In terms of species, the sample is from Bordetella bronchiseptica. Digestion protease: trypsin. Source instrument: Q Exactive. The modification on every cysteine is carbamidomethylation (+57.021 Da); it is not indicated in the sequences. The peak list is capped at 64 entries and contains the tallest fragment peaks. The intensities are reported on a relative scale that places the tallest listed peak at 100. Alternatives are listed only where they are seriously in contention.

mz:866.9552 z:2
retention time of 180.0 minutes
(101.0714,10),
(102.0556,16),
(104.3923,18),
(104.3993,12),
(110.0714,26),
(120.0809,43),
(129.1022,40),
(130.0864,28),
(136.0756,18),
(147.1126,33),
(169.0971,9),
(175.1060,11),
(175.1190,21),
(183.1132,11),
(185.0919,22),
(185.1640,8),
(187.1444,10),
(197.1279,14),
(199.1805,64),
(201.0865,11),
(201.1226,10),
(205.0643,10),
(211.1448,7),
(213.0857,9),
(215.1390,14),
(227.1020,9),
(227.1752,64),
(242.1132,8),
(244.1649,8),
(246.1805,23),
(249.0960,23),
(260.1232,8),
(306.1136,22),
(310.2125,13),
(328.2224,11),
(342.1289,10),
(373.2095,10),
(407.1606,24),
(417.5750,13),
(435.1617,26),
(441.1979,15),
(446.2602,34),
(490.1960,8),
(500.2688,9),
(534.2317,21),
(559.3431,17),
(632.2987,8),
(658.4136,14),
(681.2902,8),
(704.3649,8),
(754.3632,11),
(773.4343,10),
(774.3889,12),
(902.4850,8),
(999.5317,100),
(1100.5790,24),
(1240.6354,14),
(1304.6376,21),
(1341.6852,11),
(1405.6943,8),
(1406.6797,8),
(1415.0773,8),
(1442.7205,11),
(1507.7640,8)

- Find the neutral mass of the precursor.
  1731.896 Da = 2 × (m/z − 1.00728).

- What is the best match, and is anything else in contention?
  ILTTGM(ox)TPEDVIAEVK
Confidence: 0.99

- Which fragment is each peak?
  102.06 Imm-E | 129.10 y_1-H2O | 130.09 y_1-NH3 | 147.11 y_1 | 187.14 LT-CO internal | 197.13 LT-H2O internal | 199.18 a_2 | 201.09 AE internal | 205.06 GM(ox) internal | 215.14 LT internal | 227.10 PE internal | 227.18 b_2 | 242.11 TTG-H2O internal | 246.18 y_2 | 260.12 TTG internal | 306.11 TGM(ox) internal | 310.21 b_3-H2O | 328.22 b_3 | 342.13 PED internal | 373.21 LTTG internal | 407.16 TTGM(ox) internal | 441.20 PEDV internal | 446.26 y_4 | 500.27 y_9^2+ | 559.34 y_5 | 658.41 y_6 | 773.43 y_7 | 902.49 y_8 | 999.53 y_9 | 1100.58 y_10 | 1240.64 y_12-CH4SO | 1304.64 y_12 | 1341.69 y_13-CH4SO | 1405.69 y_13

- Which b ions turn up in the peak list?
  b2 and b3.

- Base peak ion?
  The peak at m/z 999.5317 is y_9: the last 9 residues (PEDVIAEVK), charge 1+.

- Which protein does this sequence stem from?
  NADH-quinone oxidoreductase subunit F (nuoF, A0ABR4RLX1), residues 63 to 78.

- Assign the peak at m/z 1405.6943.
  That's y_13 at m/z 1405.6943, in other words the last 13 residues (TGMTPEDVIAEVK), charge 1+.